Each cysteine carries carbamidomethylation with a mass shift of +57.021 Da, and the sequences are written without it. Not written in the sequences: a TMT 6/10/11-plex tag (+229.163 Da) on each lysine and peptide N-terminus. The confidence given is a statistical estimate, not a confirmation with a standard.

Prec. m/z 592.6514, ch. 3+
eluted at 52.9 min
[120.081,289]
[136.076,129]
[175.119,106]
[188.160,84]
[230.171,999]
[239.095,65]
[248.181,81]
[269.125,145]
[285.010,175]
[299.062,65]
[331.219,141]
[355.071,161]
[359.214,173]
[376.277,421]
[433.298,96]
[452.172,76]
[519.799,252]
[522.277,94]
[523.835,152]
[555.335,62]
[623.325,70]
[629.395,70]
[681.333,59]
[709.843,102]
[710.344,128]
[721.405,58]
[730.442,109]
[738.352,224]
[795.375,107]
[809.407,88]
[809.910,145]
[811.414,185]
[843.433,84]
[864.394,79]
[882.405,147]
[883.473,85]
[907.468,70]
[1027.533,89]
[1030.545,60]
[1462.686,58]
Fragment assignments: y1 +K = 376.277; y7(2+) = 519.799; b1 +E = 359.214; b2 +Y = 522.277; b3 +T = 623.325; b4 +D = 738.352; b5 +G = 795.375; b6 +S = 882.405; y3-17 = 629.395; y4-17 = 730.442; b6-18 = 864.394; a1 = 331.219; immonium F = 120.081; immonium Y = 136.076; intact tag = 230.171
Call: EYTDGSFTNRK
Probability correct: 0.99
Mods: only the fixed ones
Elemental formula: C72[13C]8H124N18[15N]2O25
Mass error: +3.8 ppm
Share of listed intensity explained: 57%
Backbone bonds with an ion: 7 of 10
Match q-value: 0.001
Protein's organism: Mus musculus
Stretches of unproven order: F7-R10

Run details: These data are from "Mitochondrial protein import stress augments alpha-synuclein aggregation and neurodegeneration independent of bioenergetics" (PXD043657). Source species: Mus musculus. The protein sample was treated with trypsin for digestion. Measured on Orbitrap Fusion Lumos.